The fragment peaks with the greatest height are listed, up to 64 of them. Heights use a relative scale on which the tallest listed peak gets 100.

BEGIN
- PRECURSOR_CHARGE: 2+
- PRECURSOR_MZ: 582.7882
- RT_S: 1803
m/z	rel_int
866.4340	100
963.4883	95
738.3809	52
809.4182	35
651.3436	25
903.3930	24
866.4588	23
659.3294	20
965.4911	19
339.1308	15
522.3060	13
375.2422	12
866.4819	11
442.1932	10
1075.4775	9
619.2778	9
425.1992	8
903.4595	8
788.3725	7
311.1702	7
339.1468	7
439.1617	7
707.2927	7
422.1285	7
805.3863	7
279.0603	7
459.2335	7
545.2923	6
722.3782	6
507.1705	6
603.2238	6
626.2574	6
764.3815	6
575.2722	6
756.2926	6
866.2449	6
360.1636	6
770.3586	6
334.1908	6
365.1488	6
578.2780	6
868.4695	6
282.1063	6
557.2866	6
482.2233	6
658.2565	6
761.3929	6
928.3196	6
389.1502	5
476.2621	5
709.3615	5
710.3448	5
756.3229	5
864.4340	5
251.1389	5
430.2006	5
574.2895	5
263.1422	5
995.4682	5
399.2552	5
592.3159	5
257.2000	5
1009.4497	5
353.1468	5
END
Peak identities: 375.2422 is y3, 522.3060 is y4, 651.3436 is y5, 738.3809 is y6, 809.4182 is y7, 866.4340 is y8, 963.4883 is y9, 282.1063 is b3-NH3, 339.1308 is b4-NH3, 442.1932 is int PGASE
Possible sequences: {"SNPGASEFISR": "99%"}
Modified residues: none
Formula: C49H77N15O18
Precursor error: +4.1 ppm
Bonds covered: 7 of 10
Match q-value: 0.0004
Measured neutral mass: 1163.562 Da

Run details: The sample was digested using trypsin. Instrument for these spectra: timsTOF Pro.